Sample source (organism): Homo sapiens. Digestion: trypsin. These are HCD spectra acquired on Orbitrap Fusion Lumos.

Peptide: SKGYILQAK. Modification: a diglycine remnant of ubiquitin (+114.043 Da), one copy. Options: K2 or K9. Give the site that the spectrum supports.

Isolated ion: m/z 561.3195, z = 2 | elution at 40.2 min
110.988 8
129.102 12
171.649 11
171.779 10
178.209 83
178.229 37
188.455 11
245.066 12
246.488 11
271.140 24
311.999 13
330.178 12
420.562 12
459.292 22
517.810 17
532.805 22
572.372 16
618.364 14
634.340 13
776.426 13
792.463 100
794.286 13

SK[+114.0429]GYILQAK, with K2 as the site. Compatible with y4 at 459.292, y5 at 572.372 and y7 at 792.463: K2. Not compatible: K9.

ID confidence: 0.99
Explained peaks:
* 129.102 = y1-H2O
* 330.178 = b2
* 459.292 = y4
* 517.810 = y8++
* 572.372 = y5
* 776.426 = b6
* 792.463 = y7